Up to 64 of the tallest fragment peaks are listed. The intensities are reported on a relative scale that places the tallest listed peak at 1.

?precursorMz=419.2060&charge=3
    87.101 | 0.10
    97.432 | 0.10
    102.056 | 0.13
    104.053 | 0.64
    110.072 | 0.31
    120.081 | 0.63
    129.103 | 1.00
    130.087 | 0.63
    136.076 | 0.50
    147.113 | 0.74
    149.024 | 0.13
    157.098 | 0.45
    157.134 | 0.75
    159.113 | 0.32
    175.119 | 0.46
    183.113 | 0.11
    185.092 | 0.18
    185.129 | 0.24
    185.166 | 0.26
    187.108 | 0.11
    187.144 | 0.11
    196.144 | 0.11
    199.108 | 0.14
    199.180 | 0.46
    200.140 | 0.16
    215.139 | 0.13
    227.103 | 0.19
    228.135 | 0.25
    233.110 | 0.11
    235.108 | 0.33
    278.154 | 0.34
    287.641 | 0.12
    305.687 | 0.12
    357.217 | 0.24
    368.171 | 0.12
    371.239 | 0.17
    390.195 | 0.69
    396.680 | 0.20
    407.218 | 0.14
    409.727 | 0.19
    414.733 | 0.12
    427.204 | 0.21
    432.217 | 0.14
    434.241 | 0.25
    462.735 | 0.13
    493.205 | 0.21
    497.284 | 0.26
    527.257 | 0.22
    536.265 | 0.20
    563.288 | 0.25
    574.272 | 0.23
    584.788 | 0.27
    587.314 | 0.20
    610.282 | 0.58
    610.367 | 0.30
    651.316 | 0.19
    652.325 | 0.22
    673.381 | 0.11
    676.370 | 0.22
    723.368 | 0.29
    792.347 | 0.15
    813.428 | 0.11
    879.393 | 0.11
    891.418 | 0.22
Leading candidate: SPEEHLEGVMK - near certain
Modified residues: none
Calculated monoisotopic mass: 1254.5914 Da
Mass error: +3.8 ppm
Cleavages seen: 9 of 10
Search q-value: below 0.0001
Taxon: Mus musculus
Order not shown by the fragments: none
Assigned peaks: 102.056 -> Imm-E | 104.053 -> Imm-M | 110.072 -> Imm-H | 129.103 -> y1-H2O | 130.087 -> y1-NH3 | 147.113 -> y1 | 157.098 -> a2 | 185.092 -> b2 | 278.154 -> y2 | 390.195 -> y10(3+) | 407.218 -> y7(2+) | 434.241 -> y4 | 462.735 -> y8-H2O(2+) | 493.205 -> int(PEEH) | 527.257 -> y9-H2O(2+) | 536.265 -> y9(2+) | 563.288 -> y5 | 584.788 -> y10(2+) | 676.370 -> y6 | 813.428 -> y7 | 879.393 -> b8

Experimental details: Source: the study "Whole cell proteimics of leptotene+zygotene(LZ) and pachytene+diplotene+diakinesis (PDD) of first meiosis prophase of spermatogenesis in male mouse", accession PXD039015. In terms of species, the sample is from Mus musculus. Digest: trypsin. Instrument used: Q Exactive Plus. Fragmentation used: HCD.